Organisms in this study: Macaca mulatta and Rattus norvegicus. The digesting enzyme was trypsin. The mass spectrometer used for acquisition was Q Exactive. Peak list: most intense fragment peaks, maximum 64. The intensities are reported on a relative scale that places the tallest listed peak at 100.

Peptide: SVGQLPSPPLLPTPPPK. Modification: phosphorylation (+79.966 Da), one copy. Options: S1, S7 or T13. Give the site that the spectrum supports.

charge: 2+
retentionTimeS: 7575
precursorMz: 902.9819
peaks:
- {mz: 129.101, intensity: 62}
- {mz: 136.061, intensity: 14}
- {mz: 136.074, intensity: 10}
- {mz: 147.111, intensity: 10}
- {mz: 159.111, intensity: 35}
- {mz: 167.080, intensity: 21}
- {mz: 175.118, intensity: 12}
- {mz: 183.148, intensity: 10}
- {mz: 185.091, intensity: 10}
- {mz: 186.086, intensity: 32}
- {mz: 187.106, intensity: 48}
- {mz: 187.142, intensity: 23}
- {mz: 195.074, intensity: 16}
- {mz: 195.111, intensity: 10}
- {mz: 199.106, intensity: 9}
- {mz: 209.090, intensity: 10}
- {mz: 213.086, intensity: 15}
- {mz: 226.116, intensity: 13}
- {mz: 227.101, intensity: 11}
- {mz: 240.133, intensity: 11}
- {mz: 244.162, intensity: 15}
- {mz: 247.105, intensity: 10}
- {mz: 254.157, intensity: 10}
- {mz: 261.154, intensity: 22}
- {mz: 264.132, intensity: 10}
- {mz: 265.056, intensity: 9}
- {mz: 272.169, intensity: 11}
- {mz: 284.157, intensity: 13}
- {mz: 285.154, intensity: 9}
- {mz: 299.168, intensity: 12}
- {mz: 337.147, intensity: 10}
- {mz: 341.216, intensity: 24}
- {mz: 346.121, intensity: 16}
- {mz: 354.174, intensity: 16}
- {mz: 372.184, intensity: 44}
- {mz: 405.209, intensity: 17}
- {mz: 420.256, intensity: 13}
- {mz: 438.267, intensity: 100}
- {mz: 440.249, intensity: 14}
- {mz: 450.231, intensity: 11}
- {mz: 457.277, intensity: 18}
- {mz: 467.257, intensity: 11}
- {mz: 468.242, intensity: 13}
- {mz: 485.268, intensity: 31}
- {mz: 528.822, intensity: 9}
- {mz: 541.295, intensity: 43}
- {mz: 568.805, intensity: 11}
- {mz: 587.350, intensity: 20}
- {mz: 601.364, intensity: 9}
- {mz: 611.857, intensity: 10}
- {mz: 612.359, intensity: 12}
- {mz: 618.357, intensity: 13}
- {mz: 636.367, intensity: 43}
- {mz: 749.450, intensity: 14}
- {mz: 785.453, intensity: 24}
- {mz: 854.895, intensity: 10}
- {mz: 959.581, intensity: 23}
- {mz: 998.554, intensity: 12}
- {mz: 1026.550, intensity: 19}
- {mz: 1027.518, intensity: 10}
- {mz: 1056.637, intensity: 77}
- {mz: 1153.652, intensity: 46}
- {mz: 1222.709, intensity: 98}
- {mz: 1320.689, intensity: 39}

The peptide is SVGQLPS[+79.9663]PPLLPTPPPK, with the modification on S7. Judged by b2 at 187.106, b4 at 372.184 and y12 at 1320.689, the fit is to S7 and not to S1. The signal assigned to y6 at 636.367, y9 at 959.581 and y10 at 1056.637 is compatible with S7 and not with T13.

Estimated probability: 0.99
Interpreted peaks: 438.267 is y4 | 1222.709 is y12-H3PO4 | 1056.637 is y10 | 129.101 is y1-H2O | 187.106 is b2 | 372.184 is b4 | 636.367 is y6 | 1320.689 is y12 | 159.111 is a2 | 186.086 is int(GQ) | 485.268 is b5 | 341.216 is y3 | 959.581 is y9 | 354.174 is b4-H2O | 244.162 is y2 | 749.450 is y7 | 618.357 is y6-H2O | 468.242 is b5-NH3 | 226.116 is b3-H2O | 420.256 is y4-H2O | 612.359 is y12-H3PO4^2 M+1 | 299.168 is int(GQL) | 467.257 is b5-H2O | 195.111 is int(PP) | 611.857 is y12-H3PO4^2 | 147.111 is y1 | 285.154 is int(VGQ) | 528.822 is y10^2 | 199.106 is int(PT) | 265.056 is int(PS[+79.9663])